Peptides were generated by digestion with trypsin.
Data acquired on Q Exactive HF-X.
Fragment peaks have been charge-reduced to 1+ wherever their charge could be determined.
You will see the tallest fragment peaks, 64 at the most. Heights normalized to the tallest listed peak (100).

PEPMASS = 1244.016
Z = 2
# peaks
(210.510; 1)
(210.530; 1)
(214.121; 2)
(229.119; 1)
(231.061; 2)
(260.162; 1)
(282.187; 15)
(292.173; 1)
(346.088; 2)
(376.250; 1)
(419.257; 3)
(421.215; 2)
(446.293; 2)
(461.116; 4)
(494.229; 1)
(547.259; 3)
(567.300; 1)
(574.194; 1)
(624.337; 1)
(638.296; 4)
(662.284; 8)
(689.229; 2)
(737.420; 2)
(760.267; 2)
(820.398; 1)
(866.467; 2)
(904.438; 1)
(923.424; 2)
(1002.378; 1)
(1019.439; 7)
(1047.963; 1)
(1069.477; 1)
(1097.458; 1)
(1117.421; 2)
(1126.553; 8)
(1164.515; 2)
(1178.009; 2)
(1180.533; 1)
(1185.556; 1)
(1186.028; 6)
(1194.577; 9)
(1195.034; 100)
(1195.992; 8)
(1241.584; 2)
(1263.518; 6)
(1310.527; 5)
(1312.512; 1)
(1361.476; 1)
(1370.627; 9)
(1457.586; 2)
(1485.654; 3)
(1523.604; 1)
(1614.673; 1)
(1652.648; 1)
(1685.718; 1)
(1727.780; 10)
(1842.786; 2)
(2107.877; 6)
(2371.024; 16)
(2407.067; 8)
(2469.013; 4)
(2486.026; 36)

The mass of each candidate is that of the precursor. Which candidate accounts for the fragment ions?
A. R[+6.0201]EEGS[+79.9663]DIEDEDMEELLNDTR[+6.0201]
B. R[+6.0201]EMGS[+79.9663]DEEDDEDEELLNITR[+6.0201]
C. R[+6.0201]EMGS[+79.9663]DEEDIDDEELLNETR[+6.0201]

R[+6.0201]EEGS[+79.9663]DIEDEDMEELLNDTR[+6.0201], listed as A.

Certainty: 0.99
Peak identities: 229.119 int(DI); 282.187 y_2+; 292.173 b_2+; 421.215 b_3+; 494.229 y_4-NH3+; 547.259 b_5-H3PO4+; 624.337 y_5+; 662.284 b_6-H3PO4+; 737.420 y_6+; 760.267 b_6+; 866.467 y_7+; 1002.378 b_8+; 1019.439 b_9-H3PO4+; 1117.421 b_9+; 1126.553 y_9+; 1195.034 parent-H3PO4++; 1241.584 y_10+; 1263.518 b_11-H3PO4+; 1361.476 b_11+; 1370.627 y_11+; 1485.654 y_12+; 1523.604 b_13-H3PO4+; 1614.673 y_13+; 1652.648 b_14-H3PO4+; 1727.780 y_14+; 1842.786 y_15+; 2107.877 b_18-H3PO4+